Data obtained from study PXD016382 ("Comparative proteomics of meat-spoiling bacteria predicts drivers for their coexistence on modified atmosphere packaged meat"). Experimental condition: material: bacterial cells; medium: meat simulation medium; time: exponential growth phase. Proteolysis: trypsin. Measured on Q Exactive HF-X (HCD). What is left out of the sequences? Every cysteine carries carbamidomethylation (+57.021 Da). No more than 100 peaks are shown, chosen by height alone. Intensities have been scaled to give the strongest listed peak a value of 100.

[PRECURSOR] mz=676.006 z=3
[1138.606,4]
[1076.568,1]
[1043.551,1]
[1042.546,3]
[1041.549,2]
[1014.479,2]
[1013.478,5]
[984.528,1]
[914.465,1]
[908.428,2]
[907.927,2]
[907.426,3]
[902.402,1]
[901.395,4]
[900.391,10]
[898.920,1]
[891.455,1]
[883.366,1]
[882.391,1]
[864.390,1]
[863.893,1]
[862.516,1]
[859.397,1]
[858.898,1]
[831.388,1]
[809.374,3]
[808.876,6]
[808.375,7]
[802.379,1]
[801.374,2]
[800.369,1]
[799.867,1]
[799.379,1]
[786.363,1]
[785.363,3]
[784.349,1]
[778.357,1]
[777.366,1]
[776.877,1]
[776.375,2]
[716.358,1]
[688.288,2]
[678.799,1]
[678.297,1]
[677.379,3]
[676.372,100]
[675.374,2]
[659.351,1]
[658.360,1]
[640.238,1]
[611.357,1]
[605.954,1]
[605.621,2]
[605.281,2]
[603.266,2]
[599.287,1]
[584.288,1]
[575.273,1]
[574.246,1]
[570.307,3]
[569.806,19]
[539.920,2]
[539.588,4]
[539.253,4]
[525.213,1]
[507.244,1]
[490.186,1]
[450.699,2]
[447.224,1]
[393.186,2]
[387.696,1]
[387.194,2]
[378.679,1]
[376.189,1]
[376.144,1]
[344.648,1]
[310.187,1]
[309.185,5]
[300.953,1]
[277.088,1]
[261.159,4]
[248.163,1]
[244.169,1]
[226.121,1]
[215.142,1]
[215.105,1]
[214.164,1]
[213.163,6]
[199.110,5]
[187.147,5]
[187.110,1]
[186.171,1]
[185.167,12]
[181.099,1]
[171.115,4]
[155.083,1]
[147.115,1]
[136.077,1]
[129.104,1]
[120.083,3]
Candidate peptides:
1) VLPTPMM(+15.99)NIIN(+0.98)GGSHADNK: 55%
2) VLPTPM(+15.99)MNIIN(+0.98)GGSHADNK: 45%
The fragments leave the site open.
From protein: Enolase (eno, A0A2R7ZY60); Protein positions: 141-159; Protein's organism: Carnobacterium divergens; Measured neutral mass: 2024.996 Da
Fragment annotation for the first candidate:
mz,ion
129.104,y1-H2O+
147.115,y1+
185.167,a2+
186.171,a2+ 13C
213.163,b2+
214.164,b2+ 13C
261.159,y2+
376.144,int. PMM(+15.99)
376.189,y3+
393.186,y8++
447.224,y4+
450.699,y9++
490.186,int. PMM(+15.99)N
507.244,y10++
574.246,int. PTPMM(+15.99)
584.288,y5+
688.288,int. PTPMM(+15.99)N
716.358,int. PMM(+15.99)NII
776.375,y15-CH4SO++
776.877,y15-CH4SO++ 13C
785.363,y8+
786.363,y8+ 13C
799.379,y15-H2O++
799.867,y15-NH3++
800.369,y15-NH3++ 13C
808.375,y15++
808.876,y15++ 13C
809.374,y15++ 13C2
858.898,y16++
859.397,y16++ 13C
882.391,y9-H2O+
883.366,y9-NH3+
898.920,y17-NH3++
900.391,y9+
901.395,y9+ 13C
902.402,y9+ 13C2
907.426,y17++
907.927,y17++ 13C
908.428,y17++ 13C2
1013.478,y10+
1014.479,y10+ 13C